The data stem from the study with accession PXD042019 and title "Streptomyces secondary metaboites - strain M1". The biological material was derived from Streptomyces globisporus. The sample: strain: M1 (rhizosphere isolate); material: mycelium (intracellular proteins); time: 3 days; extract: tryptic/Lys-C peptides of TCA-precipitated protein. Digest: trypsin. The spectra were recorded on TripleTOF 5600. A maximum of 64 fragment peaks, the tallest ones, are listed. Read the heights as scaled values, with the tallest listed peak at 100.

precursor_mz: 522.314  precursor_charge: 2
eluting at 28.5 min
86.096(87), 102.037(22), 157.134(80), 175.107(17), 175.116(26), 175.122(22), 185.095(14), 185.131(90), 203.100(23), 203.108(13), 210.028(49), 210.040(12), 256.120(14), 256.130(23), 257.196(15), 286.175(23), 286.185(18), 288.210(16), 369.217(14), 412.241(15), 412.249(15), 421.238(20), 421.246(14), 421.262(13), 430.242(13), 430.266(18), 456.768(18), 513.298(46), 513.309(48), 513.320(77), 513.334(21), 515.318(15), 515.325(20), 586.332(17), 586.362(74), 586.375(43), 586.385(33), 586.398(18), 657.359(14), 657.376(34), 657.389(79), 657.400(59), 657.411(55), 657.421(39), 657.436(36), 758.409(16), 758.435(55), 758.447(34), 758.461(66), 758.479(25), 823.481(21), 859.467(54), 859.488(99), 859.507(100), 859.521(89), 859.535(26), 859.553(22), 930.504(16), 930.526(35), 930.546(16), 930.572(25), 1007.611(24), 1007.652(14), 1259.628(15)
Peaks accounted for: 86.096 -> L/I immonium, 157.134 -> a2, 175.116 -> y1, 185.131 -> b2, 286.175 -> b3, 369.217 -> b4-H2O, 421.246 -> y8-H2O++, 456.768 -> y9-H2O++, 513.309 -> parent-H2O++, 515.325 -> y4, 586.362 -> y5, 657.400 -> y6, 758.447 -> y7, 859.507 -> y8, 930.546 -> y9
ID: LATTAANLLR
Confidence in the match: 0.99
Lower-ranked matches: none found
PTMs: none; Calculated mass: 1042.6135 Da; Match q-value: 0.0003; Protein: Large ribosomal subunit protein uL13 (rplM, A0A927GN66); Residues: 28-37; Protein's organism: Streptomyces globisporus; Neutral mass: 1042.613 Da; Order not fixed by the main ion series: N7-L9